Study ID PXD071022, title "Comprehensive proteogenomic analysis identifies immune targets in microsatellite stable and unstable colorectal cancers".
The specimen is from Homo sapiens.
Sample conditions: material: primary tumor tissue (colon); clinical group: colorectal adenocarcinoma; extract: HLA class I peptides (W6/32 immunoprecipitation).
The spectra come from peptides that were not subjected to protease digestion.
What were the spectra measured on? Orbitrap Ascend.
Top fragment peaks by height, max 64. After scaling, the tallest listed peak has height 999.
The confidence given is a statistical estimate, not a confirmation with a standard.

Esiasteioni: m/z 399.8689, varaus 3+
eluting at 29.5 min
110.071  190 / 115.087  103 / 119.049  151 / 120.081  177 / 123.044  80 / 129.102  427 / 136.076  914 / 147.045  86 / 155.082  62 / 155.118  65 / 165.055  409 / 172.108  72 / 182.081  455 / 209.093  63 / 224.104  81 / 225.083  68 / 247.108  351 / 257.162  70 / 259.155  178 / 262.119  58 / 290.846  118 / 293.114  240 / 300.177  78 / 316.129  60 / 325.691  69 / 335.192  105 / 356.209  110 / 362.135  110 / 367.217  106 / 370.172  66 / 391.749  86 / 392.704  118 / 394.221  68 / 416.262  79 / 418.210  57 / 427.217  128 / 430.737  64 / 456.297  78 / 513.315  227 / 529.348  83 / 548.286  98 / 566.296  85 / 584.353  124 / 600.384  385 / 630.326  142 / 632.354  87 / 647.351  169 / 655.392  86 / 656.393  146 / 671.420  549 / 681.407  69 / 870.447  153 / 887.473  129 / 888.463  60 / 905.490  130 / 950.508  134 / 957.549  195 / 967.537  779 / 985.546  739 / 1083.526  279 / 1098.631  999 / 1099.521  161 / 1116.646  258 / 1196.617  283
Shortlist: {"KKFNEPGSQY": "90%"}
Elemental formula: C54H80N14O17; Share of listed intensity explained: 24%; Backbone bonds with an ion: 4 of 9; Protein match: SWI/SNF-related matrix-associated actin-dependent regulator of chromatin subfamily A member 2 (SMARCA2, P51531); Residues: 1110-1119; Taxon: Homo sapiens; Observed mass: 1196.585 Da; Stretches of unproven order: F3-E5, P6-S8
Ions assigned: 120.081 [immonium F]; 129.102 [b2^2+]; 136.076 [immonium Y]; 182.081 [y1]; 293.114 [y2-NH3]; 370.172 [internal PGSQ]; 392.704 [b7-NH3^2+]; 630.326 [b5-NH3]; 647.351 [b5]; 870.447 [b8-H2O]; 888.463 [b8]